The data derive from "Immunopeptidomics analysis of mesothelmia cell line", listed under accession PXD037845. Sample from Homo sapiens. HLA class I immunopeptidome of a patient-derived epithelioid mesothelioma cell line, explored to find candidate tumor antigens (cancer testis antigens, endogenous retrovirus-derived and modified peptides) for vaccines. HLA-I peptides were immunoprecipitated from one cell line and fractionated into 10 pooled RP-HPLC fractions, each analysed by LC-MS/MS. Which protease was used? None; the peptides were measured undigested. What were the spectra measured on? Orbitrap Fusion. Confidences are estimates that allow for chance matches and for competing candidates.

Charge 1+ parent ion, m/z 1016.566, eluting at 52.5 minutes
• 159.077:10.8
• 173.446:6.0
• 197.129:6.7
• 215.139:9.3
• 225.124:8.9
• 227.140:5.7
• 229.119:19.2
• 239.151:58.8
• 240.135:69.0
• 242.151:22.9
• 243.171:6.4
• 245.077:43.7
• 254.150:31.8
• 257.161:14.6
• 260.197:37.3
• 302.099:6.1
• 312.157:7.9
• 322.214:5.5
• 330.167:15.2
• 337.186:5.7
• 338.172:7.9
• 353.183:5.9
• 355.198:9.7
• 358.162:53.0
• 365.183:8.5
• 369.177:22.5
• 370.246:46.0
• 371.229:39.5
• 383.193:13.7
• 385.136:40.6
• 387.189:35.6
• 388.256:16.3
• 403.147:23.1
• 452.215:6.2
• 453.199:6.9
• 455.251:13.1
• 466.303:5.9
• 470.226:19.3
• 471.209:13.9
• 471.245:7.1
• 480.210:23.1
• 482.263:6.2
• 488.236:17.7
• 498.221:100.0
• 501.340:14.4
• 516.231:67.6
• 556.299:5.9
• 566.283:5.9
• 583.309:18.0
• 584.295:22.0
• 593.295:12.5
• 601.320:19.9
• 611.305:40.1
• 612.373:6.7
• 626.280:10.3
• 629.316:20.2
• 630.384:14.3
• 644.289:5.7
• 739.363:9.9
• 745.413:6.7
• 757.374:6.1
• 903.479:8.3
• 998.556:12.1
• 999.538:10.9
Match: GTIDEIQKL
Estimated probability: 99%
Also possible: -
Modifications: none; Formula: C44H77N11O16; Cleavages seen: 6 of 8; Protein's organism: Homo sapiens; Neutral mass: 1015.559 Da; Order not fixed by the main ion series: G1-T2, K8-L9
Fragment matches:
• 159.077:10.8 b2
• 173.446:6.0 none
• 197.129:6.7 none
• 215.139:9.3 none
• 225.124:8.9 none
• 227.140:5.7 none
• 229.119:19.2 none
• 239.151:58.8 none
• 240.135:69.0 none
• 242.151:22.9 none
• 243.171:6.4 none
• 245.077:43.7 none
• 254.150:31.8 none
• 257.161:14.6 none
• 260.197:37.3 y2
• 302.099:6.1 none
• 312.157:7.9 int(TID-H2O)
• 322.214:5.5 none
• 330.167:15.2 int(TID)
• 337.186:5.7 none
• 338.172:7.9 none
• 353.183:5.9 none
• 355.198:9.7 none
• 358.162:53.0 int(IDE)
• 365.183:8.5 none
• 369.177:22.5 b4-H2O
• 370.246:46.0 y3-H2O
• 371.229:39.5 none
• 383.193:13.7 none
• 385.136:40.6 none
• 387.189:35.6 b4
• 388.256:16.3 y3
• 403.147:23.1 none
• 452.215:6.2 none
• 453.199:6.9 none
• 455.251:13.1 none
• 466.303:5.9 none
• 470.226:19.3 none
• 471.209:13.9 none
• 471.245:7.1 int(IDEI)
• 480.210:23.1 none
• 482.263:6.2 none
• 488.236:17.7 a5
• 498.221:100.0 b5-H2O
• 501.340:14.4 y4
• 516.231:67.6 b5
• 556.299:5.9 none
• 566.283:5.9 none
• 583.309:18.0 none
• 584.295:22.0 none
• 593.295:12.5 none
• 601.320:19.9 a6
• 611.305:40.1 b6-H2O
• 612.373:6.7 y5-H2O
• 626.280:10.3 none
• 629.316:20.2 b6
• 630.384:14.3 y5
• 644.289:5.7 none
• 739.363:9.9 b7-H2O
• 745.413:6.7 y6
• 757.374:6.1 b7
• 903.479:8.3 none
• 998.556:12.1 p-H2O
• 999.538:10.9 p-NH3